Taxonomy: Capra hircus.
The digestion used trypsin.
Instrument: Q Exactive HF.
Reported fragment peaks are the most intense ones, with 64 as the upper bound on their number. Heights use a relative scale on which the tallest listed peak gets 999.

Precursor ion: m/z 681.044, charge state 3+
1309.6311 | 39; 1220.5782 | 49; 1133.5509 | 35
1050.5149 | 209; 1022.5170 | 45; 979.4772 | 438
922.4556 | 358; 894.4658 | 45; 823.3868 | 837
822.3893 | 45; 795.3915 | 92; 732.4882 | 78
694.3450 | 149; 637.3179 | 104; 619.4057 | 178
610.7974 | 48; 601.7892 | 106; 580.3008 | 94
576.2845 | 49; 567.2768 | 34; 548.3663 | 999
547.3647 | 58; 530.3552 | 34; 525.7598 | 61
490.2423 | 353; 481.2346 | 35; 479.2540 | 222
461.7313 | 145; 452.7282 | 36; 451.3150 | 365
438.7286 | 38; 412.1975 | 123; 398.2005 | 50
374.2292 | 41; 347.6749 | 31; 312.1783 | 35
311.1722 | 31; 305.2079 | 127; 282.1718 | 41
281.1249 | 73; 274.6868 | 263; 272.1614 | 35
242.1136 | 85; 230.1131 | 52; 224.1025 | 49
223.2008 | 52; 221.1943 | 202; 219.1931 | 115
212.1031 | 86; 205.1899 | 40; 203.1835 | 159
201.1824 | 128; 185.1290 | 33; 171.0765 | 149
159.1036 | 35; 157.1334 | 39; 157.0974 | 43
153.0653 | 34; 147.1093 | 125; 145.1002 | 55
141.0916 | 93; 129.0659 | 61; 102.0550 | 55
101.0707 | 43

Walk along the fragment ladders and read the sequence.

Neutral mass 2040.110 Da (precursor m/z 681.044, 3+).

Reading from the C-terminal end, the y series starts at water plus a proton (19.018):
y1 451.3150: +432.2972 = K(+304.21)
y2 548.3663: +97.0513 = P
y3 619.4057: +71.0394 = A
y4 732.4882: +113.0825 = L/I
MH+ minus the last y ion: 1308.63 = an unresolved gap

Start at 1.007 (a proton) and follow the b series from the N-terminus:
b 479.2540: +478.2467 = an unresolved gap
b 580.3008: +101.0468 = T
b 637.3179: +57.0171 = G
b 694.3450: +57.0271 = G
b 823.3868: +129.0418 = E
b 922.4556: +99.0688 = V
b 979.4772: +57.0216 = G
b 1050.5149: +71.0377 = A
b 1309.6311: +259.1162 = tentatively C(+57.02) + V, or M + Q, order unknown

That gives (478.2467 Da)TGGEVGA(259.1162 Da)LAPK[iTRAQ8plex]; these steps do not settle the rest. I and L are not distinguished.

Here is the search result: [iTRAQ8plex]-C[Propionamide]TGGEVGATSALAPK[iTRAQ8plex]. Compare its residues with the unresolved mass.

Gap 478.2467 -> [iTRAQ8plex]-C[Propionamide] (478.252)
Gap 259.1162 -> TSA (259.117)
Peptide mass: 2040.113 Da (calculated).

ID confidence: 90%
Fragment assignments: y1+ +K[iTRAQ8plex] 451.3150, y2+ +P 548.3663, y2++ 274.6868, y3+ +A 619.4057, y4+ +L 732.4882, b1+ +[iTRAQ8plex]-C[Propionamide] 479.2540, b2+ +T 580.3008, b3+ +G 637.3179, b4+ +G 694.3450, b5+ +E 823.3868, b6+ +V 922.4556, b7+ +G 979.4772, b8+ +A 1050.5149, b11+ +TSA 1309.6311, y2-H2O+ 530.3552, b9-H2O+ 1133.5509, b10-H2O+ 1220.5782, a5+ 795.3915, a6+ 894.4658, a8+ 1022.5170, int GA-CO 101.0707, int GA 129.0659, int VG 157.0974, int AL-CO 157.1334, int AL 185.1290, int GAT-H2O 212.1031, int GAT 230.1131, immonium E 102.0550, intact tag 305.2079